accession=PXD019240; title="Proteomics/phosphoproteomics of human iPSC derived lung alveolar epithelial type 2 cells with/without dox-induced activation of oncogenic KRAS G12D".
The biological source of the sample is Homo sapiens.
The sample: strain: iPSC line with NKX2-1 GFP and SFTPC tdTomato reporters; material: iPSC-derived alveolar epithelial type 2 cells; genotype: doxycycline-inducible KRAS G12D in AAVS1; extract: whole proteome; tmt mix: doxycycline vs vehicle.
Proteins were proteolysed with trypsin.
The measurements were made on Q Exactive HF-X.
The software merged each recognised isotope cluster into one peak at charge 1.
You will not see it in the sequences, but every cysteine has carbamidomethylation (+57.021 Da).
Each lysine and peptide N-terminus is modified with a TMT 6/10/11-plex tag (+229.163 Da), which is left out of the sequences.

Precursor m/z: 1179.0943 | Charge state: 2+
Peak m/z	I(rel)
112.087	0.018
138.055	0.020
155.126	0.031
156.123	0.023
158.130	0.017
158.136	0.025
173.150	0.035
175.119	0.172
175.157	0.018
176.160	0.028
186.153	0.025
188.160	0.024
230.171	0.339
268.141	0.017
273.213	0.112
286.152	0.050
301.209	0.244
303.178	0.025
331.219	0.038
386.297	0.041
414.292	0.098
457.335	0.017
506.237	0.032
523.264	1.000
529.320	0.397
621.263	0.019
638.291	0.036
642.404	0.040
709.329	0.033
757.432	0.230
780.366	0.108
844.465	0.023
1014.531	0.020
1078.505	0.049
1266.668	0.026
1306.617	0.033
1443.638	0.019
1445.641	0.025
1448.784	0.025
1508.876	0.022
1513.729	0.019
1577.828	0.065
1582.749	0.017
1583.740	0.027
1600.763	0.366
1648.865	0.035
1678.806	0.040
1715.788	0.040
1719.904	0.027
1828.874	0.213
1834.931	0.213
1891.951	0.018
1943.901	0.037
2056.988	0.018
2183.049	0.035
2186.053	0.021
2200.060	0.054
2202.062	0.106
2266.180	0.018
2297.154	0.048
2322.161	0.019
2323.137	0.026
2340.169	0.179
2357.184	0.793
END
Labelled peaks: 175.119 y1+ | 303.178 y2+ | 523.264 y4+ | 638.291 y5+ | 709.329 y6+ | 780.366 y7+ | 1266.668 y9+ | 1513.729 y11+ | 1600.763 y12+ | 1715.788 y13+ | 1828.874 y14+ | 1943.901 y15+ | 2056.988 y16+ | 301.209 b1+ | 414.292 b2+ | 529.320 b3+ | 642.404 b4+ | 757.432 b5+ | 844.465 b6+ | 1448.784 b9+ | 1577.828 b10+ | 1648.865 b11+ | 1719.904 b12+ | 1834.931 b13+ | 1891.951 b14+ | 286.152 y2-NH3+ | 506.237 y4-NH3+ | 621.263 y5-NH3+ | 1582.749 y12-H2O+ | 1583.740 y12-NH3+ | 273.213 a1+ | 386.297 a2+ | 2357.184 parent+ | 112.087 R-NH3 immonium | 230.171 whole tag
Matches:
- ALDLDSSCKEAADGYQR (99%)
Calculated mass: 2356.1735 Da
Precursor error: +0.2 ppm
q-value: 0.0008
Species: Homo sapiens
Order taken from the database: S7-C8